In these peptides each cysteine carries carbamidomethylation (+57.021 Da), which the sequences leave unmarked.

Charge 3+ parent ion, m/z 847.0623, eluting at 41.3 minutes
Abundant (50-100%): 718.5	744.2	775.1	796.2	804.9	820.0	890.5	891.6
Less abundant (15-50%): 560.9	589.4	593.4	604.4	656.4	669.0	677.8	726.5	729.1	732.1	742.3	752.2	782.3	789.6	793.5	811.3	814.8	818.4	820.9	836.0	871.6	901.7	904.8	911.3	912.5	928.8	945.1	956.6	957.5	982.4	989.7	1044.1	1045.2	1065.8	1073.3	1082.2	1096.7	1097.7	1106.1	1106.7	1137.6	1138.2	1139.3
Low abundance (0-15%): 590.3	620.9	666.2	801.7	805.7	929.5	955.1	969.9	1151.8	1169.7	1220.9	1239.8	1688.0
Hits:
* HQGVM[Dioxidation]VGMGQKDSYVGDEAQSKR 35%
Precursor neutral mass: 2538.165 Da
Assigned peaks: 589.4 is y_5, 718.5 is y_6, 890.5 is y_8, 989.7 is y_9, 1239.8 is y_11, 677.8 is y_12(2+), 742.3 is y_13(2+), 928.8 is y_17(2+), 1137.6 is y_21(2+), 801.7 is y_22(3+), 929.5 is b_9, 593.4 is b_11(2+)

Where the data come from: Sample from Mus musculus. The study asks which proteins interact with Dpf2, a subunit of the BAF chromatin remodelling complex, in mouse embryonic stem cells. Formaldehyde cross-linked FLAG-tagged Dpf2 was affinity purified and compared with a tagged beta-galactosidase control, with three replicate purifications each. Experimental condition: strain: E14; material: embryonic stem cells; extract: formaldehyde cross-linked FLAG affinity purification eluate, all gel bands. Enzymatic digestion was performed using trypsin. These are CID spectra acquired on LTQ Orbitrap Velos. Low-resolution MS/MS; allow 0.5 m/z on fragment masses.